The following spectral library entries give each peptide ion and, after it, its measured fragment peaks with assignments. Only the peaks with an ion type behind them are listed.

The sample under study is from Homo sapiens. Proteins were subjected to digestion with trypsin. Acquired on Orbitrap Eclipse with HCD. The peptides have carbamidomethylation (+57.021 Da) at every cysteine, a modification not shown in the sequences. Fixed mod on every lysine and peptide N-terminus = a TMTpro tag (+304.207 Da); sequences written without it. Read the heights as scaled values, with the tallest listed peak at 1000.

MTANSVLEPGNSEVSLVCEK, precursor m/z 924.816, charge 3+
Mz 155.081 Int 54 (internal-PG) / Mz 199.070 Int 73 (internal-SE-18) / Mz 202.081 Int 63 (internal-NS) /
Mz 217.081 Int 67 (internal-SE) / Mz 243.133 Int 87 (internal-LE) / Mz 269.124 Int 367 (internal-PGN) /
Mz 305.214 Int 188 (cleaved tag) / Mz 356.155 Int 138 (internal-PGNS) / Mz 436.254 Int 296 (b1) /
Mz 451.319 Int 605 (y1) / Mz 485.198 Int 260 (internal-PGNSE) / Mz 537.301 Int 214 (b2) /
Mz 580.361 Int 269 (y2) / Mz 584.267 Int 116 (internal-PGNSEV) / Mz 608.339 Int 305 (b3) /
Mz 722.380 Int 356 (b4) / Mz 740.391 Int 902 (y3) / Mz 781.416 Int 82 (a5) /
Mz 791.402 Int 380 (b5-18) / Mz 809.413 Int 572 (b5) / Mz 839.459 Int 497 (y4) /
Mz 880.485 Int 127 (a6) / Mz 890.471 Int 268 (b6-18) / Mz 908.480 Int 721 (b6) /
Mz 952.543 Int 168 (y5) / Mz 1021.564 Int 513 (b7) / Mz 1039.574 Int 262 (y6) /
Mz 1122.609 Int 117 (a8) / Mz 1133.584 Int 71 (b8-17) / Mz 1138.637 Int 118 (y7) /
Mz 1150.605 Int 1000 (b8) / Mz 1622.820 Int 80 (y12)
Reliability: confident